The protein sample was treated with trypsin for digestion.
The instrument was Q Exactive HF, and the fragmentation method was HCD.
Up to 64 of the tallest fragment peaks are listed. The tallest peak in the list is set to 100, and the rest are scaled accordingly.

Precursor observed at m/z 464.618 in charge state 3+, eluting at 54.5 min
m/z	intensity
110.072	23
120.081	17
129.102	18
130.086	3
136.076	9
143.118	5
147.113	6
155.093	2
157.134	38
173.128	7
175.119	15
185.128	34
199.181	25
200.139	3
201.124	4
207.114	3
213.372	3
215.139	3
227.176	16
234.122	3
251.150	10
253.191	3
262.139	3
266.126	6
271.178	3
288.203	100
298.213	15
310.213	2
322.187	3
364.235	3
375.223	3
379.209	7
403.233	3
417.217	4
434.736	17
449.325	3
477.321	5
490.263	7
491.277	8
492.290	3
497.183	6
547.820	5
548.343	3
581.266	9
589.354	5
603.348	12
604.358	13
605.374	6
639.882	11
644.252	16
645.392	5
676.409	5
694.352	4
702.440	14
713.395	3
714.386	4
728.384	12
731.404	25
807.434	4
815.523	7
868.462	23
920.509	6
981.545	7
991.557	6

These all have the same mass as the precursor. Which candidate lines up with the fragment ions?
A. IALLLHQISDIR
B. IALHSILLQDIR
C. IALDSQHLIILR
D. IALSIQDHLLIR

Option: A; peptide: IALLLHQISDIR. Matched b and y fragment ions: 15 for A, 8 for B, 8 for C and 8 for D.

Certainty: very high, 99%
Assigned peaks:
110.072 H immonium
157.134 a2
173.128 int IS-CO
175.119 y1
185.128 b2
199.181 int LL-CO
201.124 int IS
227.176 int LL
251.150 int LH
266.126 int HQ
271.178 y2-NH3
288.203 y2
298.213 b3
364.235 int LLH
379.209 int LHQ
403.233 y3
434.736 y7^2+
477.321 int LLLH
490.263 y4
491.277 y8^2+
492.290 int LLHQ
547.820 y9^2+
603.348 y5
604.358 y10^2+
639.882 y11^2+
713.395 y6-H2O
714.386 y6-NH3
731.404 y6
868.462 y7
981.545 y8